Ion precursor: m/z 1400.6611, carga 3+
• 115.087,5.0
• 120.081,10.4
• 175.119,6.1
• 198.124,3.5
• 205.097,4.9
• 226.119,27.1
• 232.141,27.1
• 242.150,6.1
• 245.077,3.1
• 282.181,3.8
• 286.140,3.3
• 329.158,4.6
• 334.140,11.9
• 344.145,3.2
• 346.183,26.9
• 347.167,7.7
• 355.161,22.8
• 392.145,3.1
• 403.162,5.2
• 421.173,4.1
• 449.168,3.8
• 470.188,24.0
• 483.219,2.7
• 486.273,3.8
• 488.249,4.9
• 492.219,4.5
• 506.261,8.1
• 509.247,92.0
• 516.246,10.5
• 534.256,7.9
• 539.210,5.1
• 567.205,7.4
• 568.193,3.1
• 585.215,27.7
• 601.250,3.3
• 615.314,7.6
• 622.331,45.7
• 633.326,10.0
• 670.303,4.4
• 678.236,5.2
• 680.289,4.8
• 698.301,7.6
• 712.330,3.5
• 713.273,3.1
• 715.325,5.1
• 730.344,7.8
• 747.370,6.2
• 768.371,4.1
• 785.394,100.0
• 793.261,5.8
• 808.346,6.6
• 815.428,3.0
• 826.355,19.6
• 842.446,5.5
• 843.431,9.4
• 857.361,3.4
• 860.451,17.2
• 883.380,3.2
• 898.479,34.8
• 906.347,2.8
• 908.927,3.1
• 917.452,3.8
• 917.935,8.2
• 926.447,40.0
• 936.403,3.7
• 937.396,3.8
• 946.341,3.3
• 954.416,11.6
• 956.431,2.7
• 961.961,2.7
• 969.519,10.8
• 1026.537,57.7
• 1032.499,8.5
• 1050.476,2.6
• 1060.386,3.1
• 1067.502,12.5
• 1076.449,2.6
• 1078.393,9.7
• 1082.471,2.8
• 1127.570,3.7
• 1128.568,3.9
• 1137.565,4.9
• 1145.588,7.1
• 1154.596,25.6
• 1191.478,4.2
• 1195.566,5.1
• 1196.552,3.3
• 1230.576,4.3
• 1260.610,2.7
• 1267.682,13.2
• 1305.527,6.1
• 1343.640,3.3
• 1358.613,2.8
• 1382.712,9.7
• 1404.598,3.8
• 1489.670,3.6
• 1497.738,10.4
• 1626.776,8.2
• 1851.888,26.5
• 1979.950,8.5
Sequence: FGESIVNLGDIDNDGFEDVAIGAPQEDDLQGAIYIYNGR, near certain, 99%
Modified residues: none | Matched intensity: 80% | Backbone bonds with an ion: 28 of 38 | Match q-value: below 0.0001 | Protein match: Integrin alpha-4 (ITGA4, P13612) | Protein positions: 368-406 | Protein's organism: Homo sapiens | Observed mass: 4198.961 Da
Peak annotations:
| m/z | ion |
|---|---|
| 120.081 | Imm-F |
| 175.119 | y1 |
| 198.124 | PQ-CO internal |
| 205.097 | b2 |
| 226.119 | PQ internal |
| 232.141 | y2 |
| 242.150 | LQ internal |
| 245.077 | ED internal |
| 286.140 | LGD internal |
| 329.158 | y3-NH3 |
| 334.140 | b3 |
| 344.145 | DID internal |
| 346.183 | y3 |
| 355.161 | PQE internal |
| 392.145 | FED internal |
| 403.162 | b4-H2O |
| 421.173 | b4 |
| 449.168 | DGFE internal |
| 470.188 | PQED internal |
| 492.219 | y4-NH3 |
| 506.261 | a5 |
| 509.247 | y4 |
| 516.246 | b5-H2O |
| 534.256 | b5 |
| 585.215 | PQEDD internal |
| 615.314 | b6-H2O |
| 622.331 | y5 |
| 633.326 | b6 |
| 698.301 | PQEDDL internal |
| 730.344 | b7-NH3 |
| 747.370 | b7 |
| 768.371 | y6-NH3 |
| 785.394 | y6 |
| 842.446 | b8-H2O |
| 843.431 | b8-NH3 |
| 860.451 | b8 |
| 898.479 | y7 |
| 917.935 | y16-NH3^2 |
| 926.447 | y16^2 |
| 961.961 | y17^2 |
| 969.519 | y8 |
| 1026.537 | y9 |
| 1032.499 | b10 |
| 1127.570 | b11-H2O |
| 1128.568 | b11-NH3 |
| 1137.565 | y10-NH3 |
| 1145.588 | b11 |
| 1154.596 | y10 |
| 1260.610 | b12 |
| 1267.682 | y11 |
| 1382.712 | y12 |
| 1489.670 | b14 |
| 1497.738 | y13 |
| 1626.776 | y14 |
| 1851.888 | y16 |
| 1979.950 | y18 |

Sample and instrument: Sample details: material: SDS-PAGE gel band of immunoprecipitate; treatment: immunoprecipitation with monoclonal antibody; extract: antibody pull-down, in-gel digest. Digestion was done with trypsin. Precursors were fragmented using HCD.